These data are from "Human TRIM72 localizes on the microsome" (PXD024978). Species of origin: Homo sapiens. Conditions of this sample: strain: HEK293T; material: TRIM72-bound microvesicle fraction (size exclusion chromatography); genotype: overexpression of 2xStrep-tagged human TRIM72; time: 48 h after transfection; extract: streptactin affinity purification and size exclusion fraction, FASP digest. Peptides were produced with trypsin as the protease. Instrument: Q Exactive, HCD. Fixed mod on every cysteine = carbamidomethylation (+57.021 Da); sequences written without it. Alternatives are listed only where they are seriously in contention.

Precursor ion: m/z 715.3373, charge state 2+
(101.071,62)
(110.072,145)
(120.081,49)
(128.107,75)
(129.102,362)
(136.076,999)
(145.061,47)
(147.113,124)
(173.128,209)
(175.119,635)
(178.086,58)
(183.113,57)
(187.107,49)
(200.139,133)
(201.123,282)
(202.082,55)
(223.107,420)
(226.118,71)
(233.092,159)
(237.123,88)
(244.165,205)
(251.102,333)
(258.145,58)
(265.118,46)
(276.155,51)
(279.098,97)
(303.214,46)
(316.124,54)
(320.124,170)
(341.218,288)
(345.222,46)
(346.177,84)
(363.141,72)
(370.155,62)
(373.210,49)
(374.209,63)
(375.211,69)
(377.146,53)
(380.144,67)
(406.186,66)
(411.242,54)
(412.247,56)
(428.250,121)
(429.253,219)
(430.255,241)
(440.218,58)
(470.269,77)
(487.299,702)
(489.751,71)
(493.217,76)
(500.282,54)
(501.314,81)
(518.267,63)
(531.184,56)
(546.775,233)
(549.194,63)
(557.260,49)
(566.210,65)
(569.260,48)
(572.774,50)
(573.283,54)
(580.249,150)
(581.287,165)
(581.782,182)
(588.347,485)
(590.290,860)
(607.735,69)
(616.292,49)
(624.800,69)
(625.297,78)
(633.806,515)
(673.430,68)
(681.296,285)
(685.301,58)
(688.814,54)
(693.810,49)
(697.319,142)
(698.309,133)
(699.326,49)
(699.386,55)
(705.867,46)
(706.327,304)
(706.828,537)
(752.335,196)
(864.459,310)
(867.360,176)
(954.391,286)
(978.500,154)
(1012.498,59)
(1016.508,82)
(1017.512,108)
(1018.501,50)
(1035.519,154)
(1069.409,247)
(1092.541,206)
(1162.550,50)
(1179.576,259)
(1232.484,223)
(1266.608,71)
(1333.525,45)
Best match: YSSGGNFETPSKR - 99%
Molecular formula: C61H92N18O22
Calculated monoisotopic mass: 1428.6634 Da
Precursor error: -2.3 ppm
Intensity explained: 56%
Bonds covered: 10 of 12
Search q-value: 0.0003
Protein match: Occludin (OCLN, Q16625)
Protein positions: 368-380
Species: Homo sapiens
Residues whose order the peaks leave open: F7-E8, P10-S11
Peak labels: 120.081 immonium F | 136.076 immonium Y | 145.061 SG internal | 175.119 y1 | 202.082 SGG internal | 223.107 a2 | 233.092 b2-H2O | 251.102 b2 | 303.214 y2 | 316.124 SGGN internal | 320.124 b3-H2O | 377.146 b4-H2O | 470.269 y4-NH3 | 487.299 y4 | 489.751 y8^2 | 518.267 y9^2 | 546.775 y10^2 | 549.194 b6-NH3 | 581.287 y11-H2O^2 | 581.782 y11-NH3^2 | 588.347 y5 | 590.290 y11^2 | 624.800 y12-H2O^2 | 625.297 y12-NH3^2 | 633.806 y12^2 | 706.327 precursor-H2O^2 | 706.828 precursor-NH3^2 | 864.459 y7 | 978.500 y8 | 1017.512 y9-H2O | 1018.501 y9-NH3 | 1035.519 y9 | 1092.541 y10 | 1162.550 y11-NH3 | 1179.576 y11 | 1266.608 y12